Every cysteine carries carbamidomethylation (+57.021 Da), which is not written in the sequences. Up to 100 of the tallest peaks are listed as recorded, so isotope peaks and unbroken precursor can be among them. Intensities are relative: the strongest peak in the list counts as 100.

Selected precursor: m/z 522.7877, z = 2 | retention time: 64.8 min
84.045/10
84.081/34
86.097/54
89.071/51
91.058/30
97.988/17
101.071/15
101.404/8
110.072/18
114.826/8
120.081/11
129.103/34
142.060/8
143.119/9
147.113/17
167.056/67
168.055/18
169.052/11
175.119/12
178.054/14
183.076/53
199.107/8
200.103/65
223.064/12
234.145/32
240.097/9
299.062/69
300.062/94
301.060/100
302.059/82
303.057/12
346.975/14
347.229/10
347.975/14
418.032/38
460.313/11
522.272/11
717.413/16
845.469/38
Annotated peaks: 84.05 -> imm E-18, 84.08 -> imm K-17, 86.10 -> imm L/I, 101.07 -> imm Q, 129.10 -> y1-18, 147.11 -> y1, 183.08 -> b2-17, 200.10 -> b2, 234.15 -> y2, 347.23 -> y3, 460.31 -> y4, 717.41 -> y6, 845.47 -> y7
Sequence: AQQEQLLSK (confident, 99%)
Modified residues: none | Molecular formula: C44H77N13O16 | Calculated monoisotopic mass: 1043.5611 Da | Mass error: -0.3 ppm | Bonds covered: 6 of 8 | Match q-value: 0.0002 | From protein: Clathrin light chain (clic-1, P90961) | Organism: Caenorhabditis elegans | Observed mass: 1043.561 Da | Residues the ladder does not order: A1-Q2, E4-Q5

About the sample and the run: The sample analysed here came from Caenorhabditis elegans. Sample details: material: whole animals, neuronal proteins labelled by TurboID; genotype: pkc-1(nj3) loss of function; pan-neuronal TurboID; time: young adult; extract: streptavidin-enriched proteins, total peptides. Proteins were subjected to digestion with trypsin. Tandem mass spectra were obtained on Q Exactive HF by means of HCD fragmentation.